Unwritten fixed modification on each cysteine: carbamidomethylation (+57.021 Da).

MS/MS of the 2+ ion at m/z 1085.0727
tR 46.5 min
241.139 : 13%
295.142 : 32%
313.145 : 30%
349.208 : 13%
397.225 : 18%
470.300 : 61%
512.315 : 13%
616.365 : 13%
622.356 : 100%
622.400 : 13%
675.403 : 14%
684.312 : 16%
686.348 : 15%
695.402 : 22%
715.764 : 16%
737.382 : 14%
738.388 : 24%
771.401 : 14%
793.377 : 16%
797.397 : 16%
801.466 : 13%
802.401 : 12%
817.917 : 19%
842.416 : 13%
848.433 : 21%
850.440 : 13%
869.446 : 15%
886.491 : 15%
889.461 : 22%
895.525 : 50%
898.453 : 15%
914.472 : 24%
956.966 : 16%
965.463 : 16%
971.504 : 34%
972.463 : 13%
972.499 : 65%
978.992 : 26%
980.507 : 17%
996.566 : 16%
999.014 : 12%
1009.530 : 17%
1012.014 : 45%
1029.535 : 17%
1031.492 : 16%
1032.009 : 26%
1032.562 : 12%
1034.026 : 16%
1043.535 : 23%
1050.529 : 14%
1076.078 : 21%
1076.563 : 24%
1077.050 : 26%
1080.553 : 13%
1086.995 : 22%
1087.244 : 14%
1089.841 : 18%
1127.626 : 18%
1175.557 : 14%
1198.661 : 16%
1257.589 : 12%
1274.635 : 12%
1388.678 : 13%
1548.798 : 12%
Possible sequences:
1) LVEKPQSITMAPHDFTNIK: 0.99
Modifications: none
Calculated monoisotopic mass: 2168.1300 Da
Backbone bonds with an ion: 12 of 18
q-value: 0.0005
What each peak is: 470.300 (b4) | 622.356 (y5) | 695.402 (b6) | 737.382 (y6) | 793.377 (y14-NH3 2+) | 850.440 (y15 2+) | 889.461 (b16-H2O 2+) | 895.525 (b8) | 898.453 (b16 2+) | 914.472 (y16 2+) | 971.504 (y8) | 978.992 (y17 2+) | 996.566 (b9) | 1012.014 (b18 2+) | 1076.078 (precursor-H2O 2+) | 1076.563 (precursor-NH3 2+) | 1127.626 (b10) | 1198.661 (b11) | 1257.589 (y11-NH3) | 1274.635 (y11)

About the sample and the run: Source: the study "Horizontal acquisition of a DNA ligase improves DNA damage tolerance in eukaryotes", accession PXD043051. This sample is of Adineta vaga origin. Experimental condition: material: whole animal soluble protein extract. The digest was prepared with trypsin. The experiment used timsTOF Pro as its mass spectrometer.